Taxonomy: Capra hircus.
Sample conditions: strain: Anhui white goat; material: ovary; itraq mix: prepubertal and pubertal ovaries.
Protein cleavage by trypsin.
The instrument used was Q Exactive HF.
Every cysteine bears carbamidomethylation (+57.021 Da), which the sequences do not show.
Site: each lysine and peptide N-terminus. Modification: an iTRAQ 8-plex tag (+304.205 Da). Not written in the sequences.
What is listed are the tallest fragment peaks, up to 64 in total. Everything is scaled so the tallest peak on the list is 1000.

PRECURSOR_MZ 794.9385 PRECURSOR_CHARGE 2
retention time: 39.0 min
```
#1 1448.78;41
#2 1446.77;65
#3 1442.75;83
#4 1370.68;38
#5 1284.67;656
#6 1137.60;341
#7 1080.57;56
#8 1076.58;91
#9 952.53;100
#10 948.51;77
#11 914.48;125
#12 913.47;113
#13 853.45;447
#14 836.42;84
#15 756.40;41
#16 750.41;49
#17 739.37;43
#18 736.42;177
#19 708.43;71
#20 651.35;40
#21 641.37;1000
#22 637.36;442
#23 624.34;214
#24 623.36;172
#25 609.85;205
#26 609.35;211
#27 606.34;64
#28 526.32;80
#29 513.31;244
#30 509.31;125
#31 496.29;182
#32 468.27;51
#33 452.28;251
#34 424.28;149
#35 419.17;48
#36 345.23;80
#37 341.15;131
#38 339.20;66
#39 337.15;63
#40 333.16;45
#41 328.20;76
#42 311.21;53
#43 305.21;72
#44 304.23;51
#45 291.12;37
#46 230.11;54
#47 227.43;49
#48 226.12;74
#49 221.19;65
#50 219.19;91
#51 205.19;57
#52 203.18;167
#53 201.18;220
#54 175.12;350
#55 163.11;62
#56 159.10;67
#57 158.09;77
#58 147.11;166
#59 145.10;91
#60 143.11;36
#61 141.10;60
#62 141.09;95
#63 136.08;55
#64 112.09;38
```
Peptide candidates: {"FGQVPDQPAGLR": "99%"}
PTMs: only the fixed ones
Calculated monoisotopic mass: 1587.8676 Da
Intensity explained: 65%
Bonds covered: 9 of 11
Residues the ladder does not order: P8-A9, G10-L11
Fragment annotation: 112.09 = Imm-R-NH3 | 158.09 = y1-NH3 | 175.12 = y1 | 226.12 = int QP | 328.20 = y3-NH3 | 339.20 = int PAGL | 341.15 = int PDQ | 345.23 = y3 | 424.28 = a1 | 452.28 = b1 | 496.29 = y5-NH3 | 509.31 = b2 | 513.31 = y5 | 624.34 = y6-NH3 | 637.36 = b3 | 641.37 = y6 | 708.43 = a4 | 736.42 = b4 | 739.37 = y7-NH3 | 756.40 = y7 | 836.42 = y8-NH3 | 853.45 = y8 | 948.51 = b6 | 952.53 = y9 | 1076.58 = b7 | 1080.57 = y10 | 1137.60 = y11 | 1284.67 = b10-NH3